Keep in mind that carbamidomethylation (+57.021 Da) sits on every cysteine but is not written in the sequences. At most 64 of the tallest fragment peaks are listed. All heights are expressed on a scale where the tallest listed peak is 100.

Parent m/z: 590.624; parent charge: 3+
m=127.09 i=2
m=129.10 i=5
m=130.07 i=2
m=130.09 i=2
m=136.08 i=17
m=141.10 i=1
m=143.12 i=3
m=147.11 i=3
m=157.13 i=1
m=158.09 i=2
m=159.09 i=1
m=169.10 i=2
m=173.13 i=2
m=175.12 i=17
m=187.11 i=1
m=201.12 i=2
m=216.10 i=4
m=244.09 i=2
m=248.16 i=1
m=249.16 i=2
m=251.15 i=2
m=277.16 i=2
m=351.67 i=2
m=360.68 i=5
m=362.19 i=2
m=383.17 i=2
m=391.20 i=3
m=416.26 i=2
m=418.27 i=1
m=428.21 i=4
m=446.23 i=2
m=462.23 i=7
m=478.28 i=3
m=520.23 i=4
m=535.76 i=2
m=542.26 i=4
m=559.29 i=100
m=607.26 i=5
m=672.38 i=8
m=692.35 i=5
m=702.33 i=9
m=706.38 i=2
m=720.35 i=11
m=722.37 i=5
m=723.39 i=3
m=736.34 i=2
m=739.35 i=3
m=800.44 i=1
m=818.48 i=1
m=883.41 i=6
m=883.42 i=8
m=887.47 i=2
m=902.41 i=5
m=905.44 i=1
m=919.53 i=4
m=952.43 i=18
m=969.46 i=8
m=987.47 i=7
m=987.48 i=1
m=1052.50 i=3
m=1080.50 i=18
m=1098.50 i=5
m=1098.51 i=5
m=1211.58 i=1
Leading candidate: (carb)-TTHHSLYSQIPATDR (confidence 85%); else none of these (confidence 15%)
Modified residues: carbamylation on the N-terminus | Molecular formula: C75H116N24O26 | Theoretical neutral mass: 1768.8493 Da | Intensity explained: 73% | Bonds covered: 11 of 14 | Measured neutral mass: 1768.850 Da | Order not fixed by the main ion series: T1-H3, T13-D14
Annotation: 136.08 imm Y, 141.10 internal-PA-CO, 158.09 y1-NH3+, 169.10 internal-PA, 173.13 internal-SL-CO, 175.12 y1+, 201.12 internal-SL, 216.10 internal-SQ, 249.16 internal-LY-CO, 277.16 internal-LY, 351.67 b6-H2O++, 360.68 b6++, 383.17 b3+, 391.20 y3+, 462.23 y4+, 520.23 b4+, 542.26 y5-NH3+, 559.29 y5+, 607.26 b5+, 672.38 y6+, 692.35 a6+, 702.33 b6-H2O+, 720.35 b6+, 800.44 y7+, 883.41 b7+, 887.47 y8+, 952.43 b8-H2O+, 1080.50 b9-H2O+, 1098.50 b9+, 1211.58 b10+

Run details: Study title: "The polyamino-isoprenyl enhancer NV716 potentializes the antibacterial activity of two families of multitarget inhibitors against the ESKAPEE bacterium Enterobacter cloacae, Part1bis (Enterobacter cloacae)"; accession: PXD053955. Sample source (organism): Enterobacter cloacae. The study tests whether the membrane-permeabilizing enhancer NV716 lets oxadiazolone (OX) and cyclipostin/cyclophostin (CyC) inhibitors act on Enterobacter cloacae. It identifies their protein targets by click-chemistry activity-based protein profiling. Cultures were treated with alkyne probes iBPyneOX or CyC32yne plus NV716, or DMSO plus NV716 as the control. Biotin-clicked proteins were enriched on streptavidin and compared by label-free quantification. Sample details: strain: ATCC 23355; material: cell lysate; extract: streptavidin enrichment of click-labelled proteins. Proteins were proteolysed with trypsin. Spectrometer: Q Exactive Plus. The software merged each recognised isotope cluster into one peak at charge 1.